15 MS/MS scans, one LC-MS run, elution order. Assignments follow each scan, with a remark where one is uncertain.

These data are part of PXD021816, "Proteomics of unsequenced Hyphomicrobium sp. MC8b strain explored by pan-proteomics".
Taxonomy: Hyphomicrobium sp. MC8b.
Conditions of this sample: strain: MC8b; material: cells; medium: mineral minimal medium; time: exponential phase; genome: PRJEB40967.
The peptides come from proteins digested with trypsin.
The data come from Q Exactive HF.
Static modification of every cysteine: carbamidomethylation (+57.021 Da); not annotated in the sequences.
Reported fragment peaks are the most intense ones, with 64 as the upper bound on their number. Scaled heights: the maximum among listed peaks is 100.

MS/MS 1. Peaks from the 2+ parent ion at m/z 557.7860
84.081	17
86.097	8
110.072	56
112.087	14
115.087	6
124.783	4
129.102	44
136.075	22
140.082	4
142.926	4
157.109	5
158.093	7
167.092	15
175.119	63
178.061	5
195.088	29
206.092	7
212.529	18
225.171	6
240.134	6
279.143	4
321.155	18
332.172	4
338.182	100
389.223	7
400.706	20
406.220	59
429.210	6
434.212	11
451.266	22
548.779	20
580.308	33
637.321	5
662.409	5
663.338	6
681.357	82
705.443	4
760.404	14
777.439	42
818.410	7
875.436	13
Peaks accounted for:
338.18: y2
681.36: y5
175.12: y1
406.22: a4
110.07: immonium H
580.31: y4
195.09: int. GH
451.27: y3
136.08: immonium Y
400.71: y6-H2O²⁺
548.78: prec-H2O²⁺
321.16: y2-NH3
84.08: immonium K-NH3
167.09: int. GH-CO
112.09: immonium R-NH3
875.44: y7
434.21: b4
86.10: immonium L/I
158.09: y1-NH3
818.41: y6
240.13: b2
663.34: y5-H2O
157.11: y1-H2O
279.14: b3-H2O
ID: (pyro)-QKGHTEIYR
Probability correct: 75%
Alternatives: (pyro)-QKGHTELYR (prob. 20%)
Mass alone cannot separate the I and L versions.

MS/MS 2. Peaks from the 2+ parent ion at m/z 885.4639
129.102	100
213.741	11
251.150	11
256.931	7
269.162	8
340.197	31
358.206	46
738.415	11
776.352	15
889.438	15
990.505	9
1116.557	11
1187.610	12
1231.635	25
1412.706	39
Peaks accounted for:
129.10: y1-H2O
358.21: b4
1412.71: y13
340.20: b4-H2O
776.35: y6
889.44: y7
1187.61: y11
251.15: int. IH
1116.56: y10
269.16: b3-H2O
ID: GTKAPQAAGVIHTDFEK
Probability correct: 90%
Alternatives: none
Chemical formula: C78H124N22O25

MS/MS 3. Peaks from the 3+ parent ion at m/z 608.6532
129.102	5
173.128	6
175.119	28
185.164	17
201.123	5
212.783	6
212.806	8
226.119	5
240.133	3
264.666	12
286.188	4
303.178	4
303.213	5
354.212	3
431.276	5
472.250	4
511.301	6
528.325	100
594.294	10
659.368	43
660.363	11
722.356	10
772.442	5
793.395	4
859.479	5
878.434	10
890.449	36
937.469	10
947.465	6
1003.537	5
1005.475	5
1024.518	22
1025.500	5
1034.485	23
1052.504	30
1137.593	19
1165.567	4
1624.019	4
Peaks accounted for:
528.33: y4
659.37: y5
1052.50: b10
175.12: y1
1034.49: b10-H2O
264.67: y4²⁺
878.43: b8
511.30: y4-NH3
173.13: a2
947.47: b9-H2O
226.12: int. PQ
859.48: y7
772.44: y6
1003.54: y9
303.21: y2
201.12: b2
431.28: y3
286.19: y2-NH3
472.25: b4
354.21: int. PQK
ID: LSDRFTTGSSIMPQKR
Probability correct: 99%
Alternatives: none
Chemical formula: C77H130N24O25S

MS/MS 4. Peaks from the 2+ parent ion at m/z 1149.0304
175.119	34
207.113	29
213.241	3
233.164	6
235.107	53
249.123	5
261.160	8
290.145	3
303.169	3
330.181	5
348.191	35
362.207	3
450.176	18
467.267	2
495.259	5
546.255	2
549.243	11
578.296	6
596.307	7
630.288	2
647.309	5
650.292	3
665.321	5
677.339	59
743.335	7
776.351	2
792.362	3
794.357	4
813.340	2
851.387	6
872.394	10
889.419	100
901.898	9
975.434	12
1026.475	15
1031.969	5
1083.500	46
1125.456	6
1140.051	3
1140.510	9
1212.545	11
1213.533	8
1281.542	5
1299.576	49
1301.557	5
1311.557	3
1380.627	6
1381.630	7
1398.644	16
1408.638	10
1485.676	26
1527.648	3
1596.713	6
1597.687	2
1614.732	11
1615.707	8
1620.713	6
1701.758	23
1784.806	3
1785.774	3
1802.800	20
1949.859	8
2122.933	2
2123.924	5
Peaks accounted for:
889.42: y7
677.34: y5
235.11: b2
1299.58: y11
1083.50: y9
348.19: b3
175.12: y1
207.11: a2
1485.68: y13
1701.76: y15
1802.80: y16
450.18: y3
1398.64: y12
1026.48: y8
975.43: y17²⁺
1212.55: y10
549.24: y4
1614.73: y14
1408.64: b13
872.39: y7-NH3
901.90: y16²⁺
1140.51: prec-NH3²⁺
261.16: int. FL
1949.86: y17
1381.63: y12-NH3
743.34: y13²⁺
596.31: b5
1380.63: y12-H2O
233.16: int. FL-CO
578.30: b5-H2O
1596.71: y14-H2O
851.39: y15²⁺
1620.71: b15
495.26: b4
330.18: b3-H2O
1031.97: y18²⁺
2123.92: b19 13C
665.32: b6-H2O
249.12: int. FT
650.29: y11²⁺
792.36: y6
290.15: y2
1785.77: y16-NH3
362.21: int. LFT
1597.69: y14-NH3
467.27: a4
2122.93: b19
ID: SFLFTSESVSEGHPDKVCDR
Probability correct: 99%
Alternatives: none
Chemical formula: C98H149N27O35S

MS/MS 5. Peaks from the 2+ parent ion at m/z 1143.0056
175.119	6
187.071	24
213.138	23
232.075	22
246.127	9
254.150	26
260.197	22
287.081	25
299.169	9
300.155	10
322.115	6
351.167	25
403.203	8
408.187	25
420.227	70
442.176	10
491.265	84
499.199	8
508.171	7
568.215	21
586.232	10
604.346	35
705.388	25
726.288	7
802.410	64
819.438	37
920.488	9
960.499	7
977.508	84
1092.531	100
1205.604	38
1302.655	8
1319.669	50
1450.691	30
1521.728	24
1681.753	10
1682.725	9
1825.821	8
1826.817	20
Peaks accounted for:
1092.53: y10
491.27: y4
977.51: y9
420.23: y3
802.41: y7-NH3
1319.67: y12
1205.60: y11
819.44: y7
604.35: y5
1450.69: y13
705.39: y6
1521.73: y14
187.07: b2
232.08: int. CA
260.20: y2
300.16: b3
586.23: b6-H2O
442.18: b4-H2O
1681.75: y15
920.49: y8
1302.66: y12-NH3
1825.82: y17
499.20: b5-H2O
403.20: y3-NH3
ID: EGICGSCAMNIDGTNTLACLK
Probability correct: 99%
Alternatives: none
Chemical formula: C90H153N27O34S4

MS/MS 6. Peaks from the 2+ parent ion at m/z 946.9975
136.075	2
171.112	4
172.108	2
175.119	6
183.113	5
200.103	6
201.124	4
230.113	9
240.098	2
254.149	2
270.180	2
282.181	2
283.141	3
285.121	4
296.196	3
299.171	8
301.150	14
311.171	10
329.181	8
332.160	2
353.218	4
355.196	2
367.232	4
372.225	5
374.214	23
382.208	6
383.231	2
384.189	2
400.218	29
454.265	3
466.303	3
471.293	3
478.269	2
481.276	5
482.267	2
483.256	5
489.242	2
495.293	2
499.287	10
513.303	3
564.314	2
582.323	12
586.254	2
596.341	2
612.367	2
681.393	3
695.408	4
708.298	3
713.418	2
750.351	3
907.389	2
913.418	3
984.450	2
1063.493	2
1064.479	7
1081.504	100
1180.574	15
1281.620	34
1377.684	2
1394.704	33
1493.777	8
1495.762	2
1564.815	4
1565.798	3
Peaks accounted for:
1081.50: y9
1281.62: y11
1394.70: y12
400.22: b4
374.21: y3
1180.57: y10
301.15: int. TQA
499.29: b5
311.17: b3-H2O
230.11: int. TQ
329.18: b3
299.17: int. QAV
1493.78: y13
1064.48: y9-NH3
175.12: y1
200.10: int. QA
382.21: b4-H2O
372.23: a4
183.11: b2-H2O
481.28: b5-H2O
171.11: int. AV
1564.82: y14
695.41: b7-H2O
201.12: b2
471.29: a5
913.42: y7
708.30: int. PAYFND
283.14: int. TQA-H2O
750.35: y6
489.24: y4
1063.49: y9-H2O
332.16: int. PAY
136.08: immonium Y
172.11: int. QA-CO
586.25: y5-NH3
984.45: y8
612.37: b6
713.42: b7
1377.68: y12-NH3
ID: VTQAVITVPAYFNDAQR
Probability correct: 99%
Alternatives: none
Chemical formula: C85H133N23O26

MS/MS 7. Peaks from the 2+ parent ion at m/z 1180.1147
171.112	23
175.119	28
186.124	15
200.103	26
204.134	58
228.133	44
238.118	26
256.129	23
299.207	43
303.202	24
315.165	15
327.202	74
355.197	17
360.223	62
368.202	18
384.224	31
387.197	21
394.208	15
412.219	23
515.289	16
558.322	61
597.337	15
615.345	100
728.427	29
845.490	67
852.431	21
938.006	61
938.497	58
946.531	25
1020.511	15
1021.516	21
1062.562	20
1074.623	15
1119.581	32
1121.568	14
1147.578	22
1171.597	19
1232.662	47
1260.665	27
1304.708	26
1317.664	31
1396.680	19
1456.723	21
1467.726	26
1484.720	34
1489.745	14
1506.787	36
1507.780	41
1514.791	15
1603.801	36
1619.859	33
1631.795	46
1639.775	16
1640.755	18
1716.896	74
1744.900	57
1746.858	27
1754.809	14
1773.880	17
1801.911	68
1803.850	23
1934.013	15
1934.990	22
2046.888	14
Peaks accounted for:
615.35: y7
1801.91: b17
360.22: y4
938.01: y18²⁺
558.32: y6
204.13: y2
1744.90: b16
1631.80: b15
1507.78: y15
1603.80: a15
1484.72: b14
1119.58: b11
728.43: y8
238.12: int. GPT-H2O
1467.73: b14-NH3
303.20: y3
256.13: int. GPT
412.22: int. PTGVG
852.43: b8
1456.72: a14
1062.56: b10
1171.60: prec-NH3²⁺
368.20: int. PNR
355.20: int. PIGS
597.34: y7-H2O
1020.51: b20-NH3²⁺
186.12: y2-H2O
315.17: int. TGVG
ID: AGLQDPNRPIGSFMFLGPTGVGK
Probability correct: 99%
Alternatives: none
Chemical formula: C106H167N29O30S

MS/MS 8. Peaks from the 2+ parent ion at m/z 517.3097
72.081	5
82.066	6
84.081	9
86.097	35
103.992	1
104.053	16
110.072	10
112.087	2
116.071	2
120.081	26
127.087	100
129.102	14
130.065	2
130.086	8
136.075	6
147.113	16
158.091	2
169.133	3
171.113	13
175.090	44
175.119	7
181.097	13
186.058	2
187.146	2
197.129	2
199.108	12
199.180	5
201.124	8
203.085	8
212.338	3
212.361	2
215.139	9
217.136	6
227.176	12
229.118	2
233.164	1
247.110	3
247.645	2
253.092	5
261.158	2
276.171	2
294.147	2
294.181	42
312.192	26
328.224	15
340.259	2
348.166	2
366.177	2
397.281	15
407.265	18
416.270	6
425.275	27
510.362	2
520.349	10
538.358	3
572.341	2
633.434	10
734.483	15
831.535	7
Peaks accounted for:
175.09: a2
294.18: y2
86.10: immonium L/I
425.28: int. PTLL
312.19: int. PTL
120.08: immonium F
407.27: y3
147.11: y1
104.05: immonium M
734.48: y6
328.22: int. TLL
129.10: y1-H2O
171.11: int. PT-CO
181.10: int. PT-H2O
199.11: int. PT
227.18: int. LL
633.43: y5
520.35: y4
84.08: immonium K-NH3
215.14: int. TL
130.09: y1-NH3
203.09: b2
831.54: y7
416.27: y7²⁺
199.18: int. LL-CO
538.36: int. PTLLI
187.15: int. TL-CO
276.17: y2-H2O
197.13: int. TL-H2O
340.26: int. LLI
261.16: int. IF
233.16: int. IF-CO
ID: AMPTLLIFK
Probability correct: 99%
Alternatives: none
Chemical formula: C50H84N10O11S

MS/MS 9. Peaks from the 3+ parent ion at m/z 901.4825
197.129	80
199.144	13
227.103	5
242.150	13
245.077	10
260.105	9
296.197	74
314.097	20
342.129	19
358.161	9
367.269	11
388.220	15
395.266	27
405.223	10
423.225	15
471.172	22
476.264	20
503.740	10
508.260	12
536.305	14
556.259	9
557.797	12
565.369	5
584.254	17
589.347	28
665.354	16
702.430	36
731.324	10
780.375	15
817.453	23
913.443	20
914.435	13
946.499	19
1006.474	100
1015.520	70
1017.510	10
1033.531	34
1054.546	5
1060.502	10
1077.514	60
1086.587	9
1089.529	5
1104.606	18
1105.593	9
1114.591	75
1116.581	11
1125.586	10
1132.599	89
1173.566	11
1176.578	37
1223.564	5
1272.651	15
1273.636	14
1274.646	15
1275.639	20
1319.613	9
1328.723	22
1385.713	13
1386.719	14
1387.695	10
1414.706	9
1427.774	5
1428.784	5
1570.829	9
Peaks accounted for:
1132.60: b11
1114.59: b11-H2O
296.20: int. VPV
1015.52: b10-H2O
702.43: b7
1033.53: b10
589.35: b6
395.27: int. PIAL
817.45: b8
1328.72: b13
476.26: b5
342.13: int. PED
946.50: b9
1104.61: a11
423.23: y3
536.31: y4
557.80: b11-H2O²⁺
508.26: b10-H2O²⁺
405.22: b4
1570.83: y14
1105.59: y20-NH3²⁺
358.16: int. IDE
ID: HGPIALIDESVPVIVVAPEDDLFEK
Probability correct: 90%
Alternatives: none
Chemical formula: C124H196N28O39

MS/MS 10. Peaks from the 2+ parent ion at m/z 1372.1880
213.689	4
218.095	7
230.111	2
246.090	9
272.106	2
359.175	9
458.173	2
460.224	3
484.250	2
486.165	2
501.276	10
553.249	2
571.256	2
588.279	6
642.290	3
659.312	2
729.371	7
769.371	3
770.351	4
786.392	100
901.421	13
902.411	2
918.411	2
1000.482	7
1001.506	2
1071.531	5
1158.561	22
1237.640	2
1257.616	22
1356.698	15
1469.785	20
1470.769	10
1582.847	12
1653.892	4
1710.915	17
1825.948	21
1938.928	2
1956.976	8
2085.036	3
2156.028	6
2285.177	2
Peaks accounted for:
786.39: y7
1257.62: y12
1158.56: y11
1825.95: y18
1469.79: y14
1710.92: y17
1356.70: y13
901.42: y8
1582.85: y15
501.28: y4
359.18: b3
246.09: b2
1956.98: y19
218.10: a2
1000.48: y9
729.37: y6
588.28: b6
1071.53: y10
1653.89: y16
770.35: b8-NH3
642.29: b7-NH3
2085.04: y20
460.22: b4
769.37: b8-H2O
484.25: y4-NH3
659.31: b7
571.26: b6-NH3
918.41: b9
230.11: int. QT
ID: NMITGAAQMDGAILVVSAVDGPMPQTR
Probability correct: 99%
Alternatives: none
Chemical formula: C115H195N33O38S3

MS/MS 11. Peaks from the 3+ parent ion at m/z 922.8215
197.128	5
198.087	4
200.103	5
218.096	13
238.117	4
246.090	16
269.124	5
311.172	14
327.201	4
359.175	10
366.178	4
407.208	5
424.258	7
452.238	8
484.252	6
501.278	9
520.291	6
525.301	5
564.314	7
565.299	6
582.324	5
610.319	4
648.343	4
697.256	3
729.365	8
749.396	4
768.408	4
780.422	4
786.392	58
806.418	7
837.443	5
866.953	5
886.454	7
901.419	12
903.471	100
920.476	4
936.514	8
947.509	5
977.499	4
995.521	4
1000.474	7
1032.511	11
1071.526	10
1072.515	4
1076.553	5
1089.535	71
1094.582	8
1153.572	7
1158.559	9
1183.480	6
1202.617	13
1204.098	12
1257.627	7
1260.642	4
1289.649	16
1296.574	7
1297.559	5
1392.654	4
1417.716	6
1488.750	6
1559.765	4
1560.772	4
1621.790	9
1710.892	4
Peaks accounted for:
903.47: y8
1089.54: y10
1289.65: y12
311.17: int. PVN
1202.62: y11
1032.51: y9
1071.53: y10-H2O
1094.58: b12
452.24: y8²⁺
564.31: b6-H2O
806.42: y7
424.26: int. PVNI
520.29: y4
1417.72: y13
1488.75: y14
565.30: b6-NH3
407.21: y3
582.32: b6
197.13: int. PV
200.10: int. AQ
238.12: b3-H2O
1072.52: y10-NH3
749.40: y6
977.50: b11-H2O
648.34: y5
610.32: int. PVNIGE
920.48: b10-H2O
995.52: b11
327.20: int. VNI
ID: GTPVNIGEAVGVIAAQSIGEPGTQLTMR
Probability correct: 99%
Alternatives: none
Chemical formula: C118H200N34O40S

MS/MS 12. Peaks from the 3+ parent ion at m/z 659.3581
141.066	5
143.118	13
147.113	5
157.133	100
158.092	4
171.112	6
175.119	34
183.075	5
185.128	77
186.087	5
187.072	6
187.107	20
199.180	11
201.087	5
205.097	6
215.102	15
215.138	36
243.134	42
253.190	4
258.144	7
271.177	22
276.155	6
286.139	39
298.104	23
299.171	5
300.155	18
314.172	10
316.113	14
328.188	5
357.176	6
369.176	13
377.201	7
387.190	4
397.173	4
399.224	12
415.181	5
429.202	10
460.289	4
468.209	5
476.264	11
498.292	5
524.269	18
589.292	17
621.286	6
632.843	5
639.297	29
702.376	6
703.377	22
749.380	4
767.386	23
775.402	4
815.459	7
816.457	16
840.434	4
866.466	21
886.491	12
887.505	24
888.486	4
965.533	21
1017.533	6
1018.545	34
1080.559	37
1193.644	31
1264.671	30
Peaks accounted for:
157.13: a2
185.13: b2
243.13: int. LE
286.14: int. ADV
1080.56: y9
215.14: int. LE-CO
1193.64: y10
1264.67: y11
639.30: y5
767.39: y6
298.10: int. EAD-H2O
866.47: y7
965.53: y8
187.11: int. DV-CO
524.27: y4
300.16: int. ALD
215.10: int. DV
316.11: int. EAD
143.12: int. VA-CO
399.22: int. DVAL
314.17: int. LEA
258.14: y2-H2O
377.20: y3
357.18: int. ADVA
187.07: int. AD
621.29: y5-H2O
171.11: int. VA
276.16: y2
328.19: int. LDV
201.09: int. EA
147.11: y1
183.08: int. EA-H2O
632.84: y11²⁺
498.29: b5
415.18: int. EADV
775.40: y14²⁺
749.38: y6-H2O
ID: ALLEADVALDVVKDFTEK
Probability correct: 99%
Alternatives: none
Chemical formula: C89H146N20O30

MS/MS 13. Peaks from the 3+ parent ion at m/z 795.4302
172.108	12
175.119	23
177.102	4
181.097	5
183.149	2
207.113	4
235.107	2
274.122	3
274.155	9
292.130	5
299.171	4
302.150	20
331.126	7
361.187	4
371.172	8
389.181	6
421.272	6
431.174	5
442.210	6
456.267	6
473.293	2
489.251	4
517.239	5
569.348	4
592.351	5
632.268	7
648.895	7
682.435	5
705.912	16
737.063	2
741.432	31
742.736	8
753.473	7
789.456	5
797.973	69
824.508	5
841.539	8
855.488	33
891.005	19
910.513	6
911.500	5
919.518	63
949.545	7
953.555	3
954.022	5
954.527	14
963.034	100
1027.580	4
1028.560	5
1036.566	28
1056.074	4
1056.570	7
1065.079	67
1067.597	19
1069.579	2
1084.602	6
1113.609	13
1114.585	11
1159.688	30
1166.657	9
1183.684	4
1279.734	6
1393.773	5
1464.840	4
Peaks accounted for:
963.03: y19²⁺
797.97: y15²⁺
1065.08: y21²⁺
919.52: y18²⁺
855.49: y16²⁺
741.43: y14²⁺
1036.57: y20²⁺
175.12: y1
302.15: int. PGF
891.01: y17²⁺
1067.60: y10-NH3
705.91: y13²⁺
954.53: y19-NH3²⁺
1113.61: y22²⁺
1166.66: y11-NH3
742.74: y22³⁺
841.54: y8
648.90: y12²⁺
331.13: int. SGAD
1056.57: y21-NH3²⁺
753.47: y7-NH3
389.18: int. PGFS
442.21: b5-H2O
456.27: y4-NH3
910.51: y18-H2O²⁺
421.27: y8²⁺
592.35: y11²⁺
954.02: y19-H2O²⁺
517.24: int. PGFSGA
824.51: y8-NH3
789.46: y15-NH3²⁺
682.44: y6-NH3
292.13: int. GFS
569.35: y5-NH3
299.17: int. LAN
1464.84: y14-NH3
1183.68: y11
1056.07: y21-H2O²⁺
207.11: int. FS-CO
953.56: y9-NH3
473.29: y4
235.11: int. FS
ID: GTPGFSGADLANLVNEAALLAARR
Probability correct: 99%
Alternatives: none
Chemical formula: C103H170N32O33

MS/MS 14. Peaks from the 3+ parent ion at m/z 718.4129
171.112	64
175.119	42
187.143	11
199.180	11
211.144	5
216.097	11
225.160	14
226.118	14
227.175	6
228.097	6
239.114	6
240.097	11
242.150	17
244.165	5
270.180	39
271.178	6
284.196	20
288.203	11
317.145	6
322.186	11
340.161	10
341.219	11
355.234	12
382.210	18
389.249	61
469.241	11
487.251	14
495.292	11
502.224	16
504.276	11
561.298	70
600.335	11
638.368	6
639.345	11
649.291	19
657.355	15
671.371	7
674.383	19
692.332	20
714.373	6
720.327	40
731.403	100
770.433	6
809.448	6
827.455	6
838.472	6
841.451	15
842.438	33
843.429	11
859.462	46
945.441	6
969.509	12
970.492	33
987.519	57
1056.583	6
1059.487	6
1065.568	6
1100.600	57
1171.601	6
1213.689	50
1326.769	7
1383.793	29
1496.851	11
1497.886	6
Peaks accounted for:
731.40: y7
561.30: y5
171.11: b2
389.25: y3
1100.60: y10
987.52: y9
1213.69: y11
859.46: y8
175.12: y1
270.18: b3
842.44: y8-NH3
970.49: y9-NH3
1383.79: y13
284.20: int. IVA
674.38: y6
242.15: int. LQ
657.36: b8
841.45: y8-H2O
487.25: y4-NH3
355.23: int. LLQ
969.51: y9-H2O
199.18: int. IL-CO
639.35: b8-H2O
288.20: y2
504.28: y4
341.22: b4
1326.77: y12
714.37: y7-NH3
271.18: y2-NH3
770.43: b9
809.45: b10-H2O
317.15: int. ASSA
827.46: b10
227.18: int. IL
ID: GIVASSAALGILLQQGIGDTIR
Probability correct: 99%
Alternatives: none
Chemical formula: C94H165N27O30

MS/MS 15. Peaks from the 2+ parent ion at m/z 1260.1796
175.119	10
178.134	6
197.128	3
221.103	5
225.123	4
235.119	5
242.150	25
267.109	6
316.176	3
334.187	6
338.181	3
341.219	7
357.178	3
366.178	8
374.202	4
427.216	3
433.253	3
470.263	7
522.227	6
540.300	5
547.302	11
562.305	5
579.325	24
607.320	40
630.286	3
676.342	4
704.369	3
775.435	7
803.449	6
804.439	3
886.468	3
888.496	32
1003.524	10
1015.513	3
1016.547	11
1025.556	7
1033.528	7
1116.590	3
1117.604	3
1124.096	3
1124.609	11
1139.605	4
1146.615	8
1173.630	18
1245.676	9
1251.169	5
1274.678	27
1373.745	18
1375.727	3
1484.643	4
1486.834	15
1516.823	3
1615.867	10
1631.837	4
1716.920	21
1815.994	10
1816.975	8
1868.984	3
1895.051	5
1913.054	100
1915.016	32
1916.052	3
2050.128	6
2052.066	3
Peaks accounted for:
1913.05: y17
607.32: b5
888.50: y7
1274.68: y11
242.15: b2
579.33: a5
1716.92: y15
1173.63: y10
1373.75: y12
1486.83: y13
547.30: y4
1016.55: y18-H2O²⁺
1615.87: y14
175.12: y1
1815.99: y16
1003.52: y8
1245.68: b11
1146.62: b10
366.18: int. VEH
1025.56: y18²⁺
341.22: b3
470.26: b4
1033.53: b9
334.19: int. HPV
267.11: int. EH
803.45: b7
2050.13: y18
235.12: int. HP
540.30: int. PVTEL
1251.17: prec-H2O²⁺
1895.05: y17-H2O
676.34: y5
1139.61: y20²⁺
1631.84: b15
225.12: b2-NH3
357.18: int. QVE
197.13: int. PV
886.47: b8-H2O
704.37: b6
1015.51: b9-H2O
1116.59: y9
1516.82: b14
427.22: int. PVTE
ID: LQVEHPVTELVTGIDLVEQMIR
Probability correct: 99%
Alternatives: none
Chemical formula: C111H187N29O35S